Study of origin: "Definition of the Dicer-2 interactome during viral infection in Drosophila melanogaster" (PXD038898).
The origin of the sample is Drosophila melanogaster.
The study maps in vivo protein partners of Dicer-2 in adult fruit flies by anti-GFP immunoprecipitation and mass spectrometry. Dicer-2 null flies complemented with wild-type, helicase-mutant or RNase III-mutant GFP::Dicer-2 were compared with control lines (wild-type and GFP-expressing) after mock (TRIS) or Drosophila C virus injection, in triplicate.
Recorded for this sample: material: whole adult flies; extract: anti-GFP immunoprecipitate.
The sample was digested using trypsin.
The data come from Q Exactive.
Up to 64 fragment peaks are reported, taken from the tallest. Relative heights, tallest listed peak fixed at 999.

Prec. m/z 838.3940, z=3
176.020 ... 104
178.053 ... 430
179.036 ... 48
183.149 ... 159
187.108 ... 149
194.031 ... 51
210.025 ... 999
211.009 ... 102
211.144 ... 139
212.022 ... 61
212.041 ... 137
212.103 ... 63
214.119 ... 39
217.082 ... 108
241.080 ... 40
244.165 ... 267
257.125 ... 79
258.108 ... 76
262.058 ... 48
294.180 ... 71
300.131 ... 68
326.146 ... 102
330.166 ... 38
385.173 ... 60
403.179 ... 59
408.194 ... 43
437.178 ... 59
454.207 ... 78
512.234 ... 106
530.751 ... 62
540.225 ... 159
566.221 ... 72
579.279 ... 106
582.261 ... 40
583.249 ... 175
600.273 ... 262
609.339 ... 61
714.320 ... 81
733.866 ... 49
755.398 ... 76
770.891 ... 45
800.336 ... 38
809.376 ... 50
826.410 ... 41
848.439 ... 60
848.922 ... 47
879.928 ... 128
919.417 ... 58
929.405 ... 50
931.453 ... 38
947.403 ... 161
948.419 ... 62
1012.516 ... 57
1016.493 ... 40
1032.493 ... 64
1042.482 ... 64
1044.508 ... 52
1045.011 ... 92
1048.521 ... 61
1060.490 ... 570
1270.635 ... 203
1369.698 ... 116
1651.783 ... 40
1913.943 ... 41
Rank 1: EAMAHPYFLPIVNGQMNPNNQQ
How sure: 90%
Modifications: none | Elemental formula: C110H165N31O33S2 | Monoisotopic mass: 2512.1627 Da | Bonds covered: 10 of 21
Peak identities:
257.125	y2-H2O+
258.108	y2-NH3+
300.131	NGQ internal
326.146	NPN internal
408.194	PYF internal
454.207	PNNQ internal
530.751	b9++
540.225	b5+
579.279	b10++
583.249	y5-NH3+
600.273	y5+
609.339	PIVNGQ internal
714.320	y6+
733.866	b13-NH3++
770.891	b14++
800.336	b7+
826.410	b15-NH3++
919.417	a8+
929.405	b8-H2O+
947.403	b8+
1032.493	a9+
1042.482	b9-H2O+
1060.490	b9+
1270.635	b11+
1369.698	b12+
1651.783	b15-NH3+